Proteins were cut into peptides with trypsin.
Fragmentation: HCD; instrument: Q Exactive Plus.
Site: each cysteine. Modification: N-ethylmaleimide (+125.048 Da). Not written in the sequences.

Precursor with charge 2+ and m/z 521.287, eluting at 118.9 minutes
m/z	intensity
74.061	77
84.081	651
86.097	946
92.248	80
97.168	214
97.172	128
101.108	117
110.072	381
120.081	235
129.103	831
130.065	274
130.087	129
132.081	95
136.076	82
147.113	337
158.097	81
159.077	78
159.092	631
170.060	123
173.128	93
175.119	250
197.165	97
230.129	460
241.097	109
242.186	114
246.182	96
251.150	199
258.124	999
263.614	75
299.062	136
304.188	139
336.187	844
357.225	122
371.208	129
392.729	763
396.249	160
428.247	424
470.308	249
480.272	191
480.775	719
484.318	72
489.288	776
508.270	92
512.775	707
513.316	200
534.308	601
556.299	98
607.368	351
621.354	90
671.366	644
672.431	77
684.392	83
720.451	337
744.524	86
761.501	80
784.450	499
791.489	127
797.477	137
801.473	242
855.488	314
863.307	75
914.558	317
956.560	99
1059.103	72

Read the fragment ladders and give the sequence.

In neutral form, the 2+ precursor at m/z 521.287 has a mass of 1040.559 Da.

y ladder (C-terminus first), start = water + proton (19.018):
y1 175.119: +156.101 = R
y ion 534.308: +359.189 = residues left unassigned
y ion 671.366: +137.058 = H
y ion 784.450: +113.084 = L/I
y ion 855.488: +71.038 = A
From the last y ion to the whole peptide (MH+): 186.08 = W

b-ion series, N-terminus onward, starting at 1.007 (a proton):
b2 258.124: +257.117 = possibly A + W, or E + Q (order not shown)
b3 371.208: +113.084 = L/I
b4 508.270: +137.062 = H
b5 621.354: +113.084 = L/I
Delta mass, final b ion to full peptide (MH+ minus water): 402.20 = residues left unassigned

Joining the ladders at b 621.354 and y 175.119: 246.10 = possibly M(+15.99) + V (order not shown)

Sequence with mass gaps: WALHL[gap 246.10]R. Any L could be I.

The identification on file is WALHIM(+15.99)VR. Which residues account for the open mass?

M(+15.99)V weighs 246.104, for the gap of 246.10.
Total: 1040.559 Da calculated, 1040.559 Da from the precursor.

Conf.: 99%
Assigned peaks:
  175.119 y1
  534.308 y4
  671.366 y5
  336.187 y5++
  784.450 y6
  392.729 y6++
  855.488 y7
  428.247 y7++
  258.124 b2
  371.208 b3
  508.270 b4
  621.354 b5
  357.225 y3-CH4SO
  470.308 y4-CH4SO
  607.368 y5-CH4SO
  304.188 y5-CH4SO++
  720.451 y6-CH4SO
  791.489 y7-CH4SO
  396.249 y7-CH4SO++
  230.129 a2
  480.272 a4
  489.288 precursor-CH4SO++
  512.775 precursor-NH3++
  251.150 int. LH
  86.097 imm(L/I)
  110.072 imm(H)
  159.092 imm(W)